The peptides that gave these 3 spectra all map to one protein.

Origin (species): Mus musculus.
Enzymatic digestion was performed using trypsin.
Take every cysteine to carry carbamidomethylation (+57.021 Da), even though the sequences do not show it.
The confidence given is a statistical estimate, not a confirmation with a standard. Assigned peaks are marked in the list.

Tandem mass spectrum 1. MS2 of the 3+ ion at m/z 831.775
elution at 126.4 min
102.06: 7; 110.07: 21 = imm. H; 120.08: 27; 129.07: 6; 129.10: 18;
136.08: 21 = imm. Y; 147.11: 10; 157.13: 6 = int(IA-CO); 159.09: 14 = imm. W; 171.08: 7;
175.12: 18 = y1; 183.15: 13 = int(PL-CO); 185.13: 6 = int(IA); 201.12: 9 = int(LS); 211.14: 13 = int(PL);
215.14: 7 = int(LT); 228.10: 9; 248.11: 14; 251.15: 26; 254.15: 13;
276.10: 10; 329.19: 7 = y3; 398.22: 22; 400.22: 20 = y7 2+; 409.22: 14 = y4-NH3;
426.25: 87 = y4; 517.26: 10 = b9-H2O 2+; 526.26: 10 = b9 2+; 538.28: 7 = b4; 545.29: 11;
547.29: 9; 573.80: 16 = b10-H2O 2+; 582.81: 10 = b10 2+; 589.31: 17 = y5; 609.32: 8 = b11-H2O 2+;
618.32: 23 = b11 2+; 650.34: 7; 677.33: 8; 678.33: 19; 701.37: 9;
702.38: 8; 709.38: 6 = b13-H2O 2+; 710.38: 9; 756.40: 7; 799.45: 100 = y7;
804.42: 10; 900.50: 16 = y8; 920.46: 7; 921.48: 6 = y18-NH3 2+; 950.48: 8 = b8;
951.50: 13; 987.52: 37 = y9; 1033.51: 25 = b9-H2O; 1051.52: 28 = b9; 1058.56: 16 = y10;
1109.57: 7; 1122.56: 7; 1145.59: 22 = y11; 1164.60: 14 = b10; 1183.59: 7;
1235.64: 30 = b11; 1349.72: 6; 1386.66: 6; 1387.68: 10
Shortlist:
* LWTHPSDLTIALSASTPLYPPGR - firm, 99%

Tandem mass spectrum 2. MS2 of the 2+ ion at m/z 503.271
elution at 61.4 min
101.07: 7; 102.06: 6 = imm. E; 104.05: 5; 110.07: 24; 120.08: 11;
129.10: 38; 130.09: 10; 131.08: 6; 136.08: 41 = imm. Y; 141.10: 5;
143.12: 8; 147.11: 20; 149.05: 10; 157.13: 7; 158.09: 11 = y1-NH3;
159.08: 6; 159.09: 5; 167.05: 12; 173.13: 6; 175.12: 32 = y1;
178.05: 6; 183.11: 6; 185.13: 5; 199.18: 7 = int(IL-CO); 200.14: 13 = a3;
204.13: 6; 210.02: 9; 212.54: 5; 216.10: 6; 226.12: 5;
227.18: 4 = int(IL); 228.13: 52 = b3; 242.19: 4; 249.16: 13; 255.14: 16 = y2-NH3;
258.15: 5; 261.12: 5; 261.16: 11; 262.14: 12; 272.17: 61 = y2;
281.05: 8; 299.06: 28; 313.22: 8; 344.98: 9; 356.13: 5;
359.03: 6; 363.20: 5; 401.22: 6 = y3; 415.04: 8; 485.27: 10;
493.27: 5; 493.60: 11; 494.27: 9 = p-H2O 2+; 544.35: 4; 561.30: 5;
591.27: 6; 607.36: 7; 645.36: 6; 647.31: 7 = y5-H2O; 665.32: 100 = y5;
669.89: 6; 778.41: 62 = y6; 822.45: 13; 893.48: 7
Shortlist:
* GGILYTEPR - firm, 98%

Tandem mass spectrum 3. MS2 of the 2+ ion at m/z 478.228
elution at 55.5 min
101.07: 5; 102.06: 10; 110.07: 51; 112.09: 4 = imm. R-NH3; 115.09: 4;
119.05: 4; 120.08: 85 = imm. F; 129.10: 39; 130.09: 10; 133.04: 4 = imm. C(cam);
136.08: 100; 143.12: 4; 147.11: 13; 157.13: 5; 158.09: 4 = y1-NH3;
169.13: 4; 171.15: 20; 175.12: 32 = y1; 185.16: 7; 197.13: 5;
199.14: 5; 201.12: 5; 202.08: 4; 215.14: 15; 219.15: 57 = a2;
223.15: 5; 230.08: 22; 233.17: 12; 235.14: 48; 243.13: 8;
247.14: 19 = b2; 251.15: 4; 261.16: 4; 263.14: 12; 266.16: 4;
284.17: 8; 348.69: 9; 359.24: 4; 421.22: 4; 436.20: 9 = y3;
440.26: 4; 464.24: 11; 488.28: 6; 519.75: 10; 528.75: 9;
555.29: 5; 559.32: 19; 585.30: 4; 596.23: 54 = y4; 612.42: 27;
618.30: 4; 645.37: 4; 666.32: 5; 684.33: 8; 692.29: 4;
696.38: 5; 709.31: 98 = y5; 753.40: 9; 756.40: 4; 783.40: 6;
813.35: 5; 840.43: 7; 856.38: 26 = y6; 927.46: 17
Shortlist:
* VFLCCTR - firm, 99%
Further peaks fit a co-eluting peptide: YVIESSGHAELAR [z=3] - 263.14: b2; 359.24: y3; 488.28: y4; 559.32: y5; 696.38: y6; 753.40: y7; 840.43: y8; 927.46: y9

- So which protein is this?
  Diacylglycerol lipase-alpha (Dagla, Q6WQJ1).

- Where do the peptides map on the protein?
  GGILYTEPR (83-91), VFLCCTR (200-206), LWTHPSDLTIALSASTPLYPPGR (583-605).

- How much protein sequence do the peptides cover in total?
  Sequence coverage is 4% (39 of 1044 residues).